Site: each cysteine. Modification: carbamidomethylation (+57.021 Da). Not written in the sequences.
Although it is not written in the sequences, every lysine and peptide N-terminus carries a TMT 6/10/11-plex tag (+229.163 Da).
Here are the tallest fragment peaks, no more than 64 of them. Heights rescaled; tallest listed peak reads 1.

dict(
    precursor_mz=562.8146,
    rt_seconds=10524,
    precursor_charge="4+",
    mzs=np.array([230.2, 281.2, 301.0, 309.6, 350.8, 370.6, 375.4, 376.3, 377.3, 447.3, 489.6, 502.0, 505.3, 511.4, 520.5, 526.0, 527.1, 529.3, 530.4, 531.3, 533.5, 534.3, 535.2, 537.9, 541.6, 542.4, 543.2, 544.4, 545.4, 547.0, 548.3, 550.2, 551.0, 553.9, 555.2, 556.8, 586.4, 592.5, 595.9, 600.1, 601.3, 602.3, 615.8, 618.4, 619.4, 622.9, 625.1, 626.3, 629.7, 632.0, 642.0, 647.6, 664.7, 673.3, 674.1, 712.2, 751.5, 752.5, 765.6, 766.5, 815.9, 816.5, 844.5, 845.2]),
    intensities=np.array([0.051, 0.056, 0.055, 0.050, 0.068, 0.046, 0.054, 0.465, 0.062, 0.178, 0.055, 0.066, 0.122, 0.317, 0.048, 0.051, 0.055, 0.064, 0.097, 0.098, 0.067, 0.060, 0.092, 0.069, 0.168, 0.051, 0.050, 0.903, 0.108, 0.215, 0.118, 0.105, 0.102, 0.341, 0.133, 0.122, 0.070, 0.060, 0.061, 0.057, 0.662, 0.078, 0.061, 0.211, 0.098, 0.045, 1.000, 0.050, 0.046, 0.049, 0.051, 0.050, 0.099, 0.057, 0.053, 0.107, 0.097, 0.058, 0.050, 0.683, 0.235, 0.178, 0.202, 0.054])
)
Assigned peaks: y1+ = 376.3, y2+ = 447.3, b10+++ = 511.4, y12+++ = 541.6, b11+++ or y3-NH3+ = 544.4, b13+++ or y4-NH3+ = 601.3, y4+ = 618.4, y4+ isotope = 619.4, b14+++ or y14+++ = 625.1, b10++ = 766.5, b11++ = 815.9, b12++ = 844.5
Call: FLHFHSVTFWVGNAK, 99%
Formula: C104[13C]8H160N24[15N]2O23
Precursor mass error: -2.9 ppm
Matched intensity: 55%
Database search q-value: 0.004
Protein: 4-hydroxyphenylpyruvate dioxygenase (Hpd, P32755)
Protein positions: 16-30

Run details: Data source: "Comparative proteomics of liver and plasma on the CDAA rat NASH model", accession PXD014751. The sample under study is from Rattus norvegicus. Sample conditions: strain: Han Wistar (RjHan:WI); time: 12 weeks on diet; diet: CDAA and CSAA animals mixed in one TMT plex. enzyme=trypsin. Tandem mass spectra were obtained on Orbitrap Fusion Lumos by means of CID fragmentation. Fragment tolerance: 0.5 m/z.